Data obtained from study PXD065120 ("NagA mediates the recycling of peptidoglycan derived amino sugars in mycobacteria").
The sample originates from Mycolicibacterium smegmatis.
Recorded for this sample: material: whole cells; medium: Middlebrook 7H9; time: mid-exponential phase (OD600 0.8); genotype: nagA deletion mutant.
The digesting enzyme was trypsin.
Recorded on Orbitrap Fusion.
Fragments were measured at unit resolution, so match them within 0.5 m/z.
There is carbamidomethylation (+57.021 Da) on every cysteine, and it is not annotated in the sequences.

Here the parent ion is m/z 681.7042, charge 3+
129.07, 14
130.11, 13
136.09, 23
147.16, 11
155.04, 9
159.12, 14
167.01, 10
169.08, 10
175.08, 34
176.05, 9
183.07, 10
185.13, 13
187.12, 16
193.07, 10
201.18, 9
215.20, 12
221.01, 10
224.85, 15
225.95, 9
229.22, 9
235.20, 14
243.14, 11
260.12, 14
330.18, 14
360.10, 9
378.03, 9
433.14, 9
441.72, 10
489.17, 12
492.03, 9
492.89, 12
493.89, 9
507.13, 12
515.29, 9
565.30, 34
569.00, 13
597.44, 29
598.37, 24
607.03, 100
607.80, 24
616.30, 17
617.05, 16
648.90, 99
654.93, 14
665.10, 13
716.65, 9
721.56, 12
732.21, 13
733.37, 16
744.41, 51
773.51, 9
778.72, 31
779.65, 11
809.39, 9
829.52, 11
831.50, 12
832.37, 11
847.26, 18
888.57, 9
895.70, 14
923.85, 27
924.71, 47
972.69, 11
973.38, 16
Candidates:
#1 VPGPHLDDLRDELAGAVLR, probability 99%
Chemical formula: C89H147N27O28; Monoisotopic mass: 2042.0909 Da; Precursor error: -0.1 ppm; Explained intensity: 33%; Bonds covered: 7 of 18; Protein match: P40 protein (MSMEG_0261, A0QP38)
Matched peaks:
169.08 a2
175.08 y1
515.29 y5
565.30 y15+++
607.03 y11++
648.90 y18+++
778.72 y14++
831.50 b8
847.26 y15++
895.70 y16++
972.69 y18++